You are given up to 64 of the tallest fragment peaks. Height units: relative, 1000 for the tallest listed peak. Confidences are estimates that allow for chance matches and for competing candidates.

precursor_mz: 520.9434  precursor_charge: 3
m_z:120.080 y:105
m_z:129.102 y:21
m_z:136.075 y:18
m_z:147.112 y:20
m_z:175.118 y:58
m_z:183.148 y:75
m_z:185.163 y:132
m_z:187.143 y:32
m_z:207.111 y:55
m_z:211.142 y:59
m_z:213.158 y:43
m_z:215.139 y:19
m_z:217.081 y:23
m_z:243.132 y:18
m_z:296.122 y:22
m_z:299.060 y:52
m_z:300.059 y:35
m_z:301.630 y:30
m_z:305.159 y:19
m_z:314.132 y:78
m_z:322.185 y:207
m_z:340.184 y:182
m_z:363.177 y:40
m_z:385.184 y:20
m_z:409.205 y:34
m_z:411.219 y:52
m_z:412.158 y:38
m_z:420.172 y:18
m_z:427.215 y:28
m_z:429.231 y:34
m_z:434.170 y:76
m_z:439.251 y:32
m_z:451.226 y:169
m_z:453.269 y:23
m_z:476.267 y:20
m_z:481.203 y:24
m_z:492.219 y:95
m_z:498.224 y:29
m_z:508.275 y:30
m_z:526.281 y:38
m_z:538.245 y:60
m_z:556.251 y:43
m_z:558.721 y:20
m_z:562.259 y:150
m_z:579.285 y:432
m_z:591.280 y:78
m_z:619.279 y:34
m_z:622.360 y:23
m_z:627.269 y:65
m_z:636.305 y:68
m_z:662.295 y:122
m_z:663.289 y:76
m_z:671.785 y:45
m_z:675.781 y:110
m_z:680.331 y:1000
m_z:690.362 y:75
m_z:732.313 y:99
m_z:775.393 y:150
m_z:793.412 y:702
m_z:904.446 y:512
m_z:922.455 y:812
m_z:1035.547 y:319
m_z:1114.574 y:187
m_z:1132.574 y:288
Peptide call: VISEPLELTQEFR, very high
Modified residues: none
Monoisotopic mass: 1559.8195 Da
Mass error: -7.1 ppm
Intensity explained: 73%
Bonds covered: 10 of 12
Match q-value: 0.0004
Protein: NADH:ubiquinone oxidoreductase 30kDa subunit domain-containing protein (PPAR00522_LOCUS17998, A0A7S0VFV2)
Order taken from the database: V1-I2, S3-E4
Annotated peaks:
* 680.331 = y5
* 922.455 = y7
* 793.412 = y6
* 904.446 = y7-H2O
* 579.285 = y4
* 1035.547 = y8
* 322.185 = y2
* 1114.574 = y9-H2O
* 340.184 = internal EPL
* 451.226 = y3
* 562.259 = y4-NH3
* 185.163 = a2
* 120.080 = immonium F
* 314.132 = internal SEP
* 183.148 = internal PL-CO
* 211.142 = internal PL
* 175.118 = y1
* 411.219 = b4-H2O
* 213.158 = b2
* 526.281 = b5
* 429.231 = b4
* 187.143 = internal LT-CO
* 508.275 = b5-H2O
* 427.215 = internal ISEP
* 453.269 = internal PLEL
* 217.081 = internal SE
* 296.122 = internal SEP-H2O
* 215.139 = internal LT
* 305.159 = y2-NH3
* 243.132 = internal LE

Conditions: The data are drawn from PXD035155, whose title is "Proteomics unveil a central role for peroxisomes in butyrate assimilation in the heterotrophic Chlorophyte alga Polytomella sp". The sample derives from Polytomella sp. SAG 198.80. Conditions of this sample: strain: SAG 198.80; material: cells; medium: HAP medium with acetate (1 gC/L); time: exponential growth phase. The sample was digested using trypsin. Instrument for these spectra: Q Exactive HF.